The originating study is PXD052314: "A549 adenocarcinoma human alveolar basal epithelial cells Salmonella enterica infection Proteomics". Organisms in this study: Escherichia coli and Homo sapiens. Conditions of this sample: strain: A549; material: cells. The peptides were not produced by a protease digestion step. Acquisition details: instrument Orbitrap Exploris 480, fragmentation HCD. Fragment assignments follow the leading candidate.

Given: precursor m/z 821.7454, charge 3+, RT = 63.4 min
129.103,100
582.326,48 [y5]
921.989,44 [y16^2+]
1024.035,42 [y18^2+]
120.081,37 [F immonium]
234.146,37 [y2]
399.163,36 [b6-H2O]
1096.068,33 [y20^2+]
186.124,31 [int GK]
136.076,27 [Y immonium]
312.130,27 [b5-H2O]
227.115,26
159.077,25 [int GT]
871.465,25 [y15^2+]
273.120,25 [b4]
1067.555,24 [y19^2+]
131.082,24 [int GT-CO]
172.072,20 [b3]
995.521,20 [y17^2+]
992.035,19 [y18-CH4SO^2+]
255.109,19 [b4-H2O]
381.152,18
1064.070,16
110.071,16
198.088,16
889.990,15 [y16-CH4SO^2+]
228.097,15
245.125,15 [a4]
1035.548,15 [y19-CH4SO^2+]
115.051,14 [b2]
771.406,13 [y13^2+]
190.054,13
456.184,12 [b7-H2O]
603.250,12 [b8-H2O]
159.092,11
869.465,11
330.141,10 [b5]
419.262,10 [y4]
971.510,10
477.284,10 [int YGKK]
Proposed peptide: GGGTGSGFTSLLM[+15.9949]ERLSVDYGKKS
How sure: 99%
Close rivals: none found
Matched intensity: 73%
Bonds covered: 12 of 23
Neutral mass: 2462.214 Da
Residues the ladder does not order: S10-L11, L12-D19, G21-K22, K23-S24